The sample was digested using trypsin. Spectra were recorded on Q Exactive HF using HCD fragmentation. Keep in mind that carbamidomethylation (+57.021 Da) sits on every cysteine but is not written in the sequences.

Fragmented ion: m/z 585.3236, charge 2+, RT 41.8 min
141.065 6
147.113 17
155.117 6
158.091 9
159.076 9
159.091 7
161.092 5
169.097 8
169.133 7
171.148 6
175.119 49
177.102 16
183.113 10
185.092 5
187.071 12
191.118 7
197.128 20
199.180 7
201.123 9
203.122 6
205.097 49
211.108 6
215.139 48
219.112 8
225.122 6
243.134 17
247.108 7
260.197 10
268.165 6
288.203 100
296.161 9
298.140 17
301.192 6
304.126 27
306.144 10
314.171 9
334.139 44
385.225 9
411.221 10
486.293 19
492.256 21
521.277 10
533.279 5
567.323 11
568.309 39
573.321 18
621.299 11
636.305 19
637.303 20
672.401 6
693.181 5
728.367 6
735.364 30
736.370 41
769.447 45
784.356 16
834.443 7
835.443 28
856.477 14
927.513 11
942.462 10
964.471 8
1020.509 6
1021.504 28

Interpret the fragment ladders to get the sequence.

For the precursor at m/z 585.3236 in charge state 2+, the neutral mass is 1168.633 Da.

y series | from C-terminus | start H2O + H+ (19.018):
y1 147.113: +128.095 = K
y2 260.197: +113.084 = L/I
y4 486.293: +226.096 = possibly E + P
y5 573.321: +87.028 = S
y6 672.401: +99.080 = V
y7 769.447: +97.046 = P
y8 856.477: +87.030 = S
y9 927.513: +71.036 = A
Delta (MH+ - last y): 242.13 = possibly E + L/I, or K + N

b series | from N-terminus | start H+ (1.007):
b2 243.134: +242.127 = possibly E + L/I, or K + N
b3 314.171: +71.037 = A

That gives [242.127]ASPVS[226.096]LK; these steps do not settle the rest. I and L are not distinguished.

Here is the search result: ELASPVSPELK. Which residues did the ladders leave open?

EL weighs 242.127, for the gap of 242.127.
PE weighs 226.095, for the gap of 226.096.
Calculated mass 1168.634 Da; observed 1168.633 Da.

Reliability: near certain, 99%
Marked peaks: 215.139 -> a2, 769.447 -> y7, 486.293 -> y4, 573.321 -> y5, 243.134 -> b2, 147.113 -> y1, 856.477 -> y8, 927.513 -> y9, 260.197 -> y2, 296.161 -> b3-H2O, 385.225 -> y7^2, 314.171 -> b3, 672.401 -> y6, 225.122 -> b2-H2O